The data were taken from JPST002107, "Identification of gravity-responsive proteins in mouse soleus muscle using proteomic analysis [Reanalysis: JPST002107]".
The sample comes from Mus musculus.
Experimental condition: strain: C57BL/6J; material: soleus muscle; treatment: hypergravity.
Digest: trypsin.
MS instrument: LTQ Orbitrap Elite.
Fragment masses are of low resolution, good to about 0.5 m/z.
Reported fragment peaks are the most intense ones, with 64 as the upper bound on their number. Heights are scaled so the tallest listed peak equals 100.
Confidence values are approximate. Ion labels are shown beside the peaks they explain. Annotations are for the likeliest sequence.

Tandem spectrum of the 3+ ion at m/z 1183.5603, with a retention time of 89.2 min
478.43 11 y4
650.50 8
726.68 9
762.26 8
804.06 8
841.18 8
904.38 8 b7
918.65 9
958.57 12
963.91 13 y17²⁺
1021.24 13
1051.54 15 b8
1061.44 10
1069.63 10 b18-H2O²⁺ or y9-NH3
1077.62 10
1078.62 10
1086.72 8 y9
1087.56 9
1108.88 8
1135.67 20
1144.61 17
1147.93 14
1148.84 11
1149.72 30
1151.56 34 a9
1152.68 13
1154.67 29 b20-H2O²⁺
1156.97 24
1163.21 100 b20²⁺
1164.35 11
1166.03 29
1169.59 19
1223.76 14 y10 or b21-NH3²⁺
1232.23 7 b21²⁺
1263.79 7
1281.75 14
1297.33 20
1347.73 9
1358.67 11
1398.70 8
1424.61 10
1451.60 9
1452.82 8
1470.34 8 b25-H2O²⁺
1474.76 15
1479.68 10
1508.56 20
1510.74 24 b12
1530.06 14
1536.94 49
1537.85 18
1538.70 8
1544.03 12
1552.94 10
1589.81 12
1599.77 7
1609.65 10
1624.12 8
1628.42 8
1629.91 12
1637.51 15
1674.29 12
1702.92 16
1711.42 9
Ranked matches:
  FRC[Carbamidomethyl]PETLFQPSFIGM[Carbamidomethyl]ESAGIHETTYNSIMK: 20%
  FRC[Carbamidomethyl]PETLFQPSFIGME[Carbamidomethyl]SAGIHETTYNSIMK: 10%
  other: 70%
Too few site-determining ions to place the modification firmly.
Observed mass: 3547.659 Da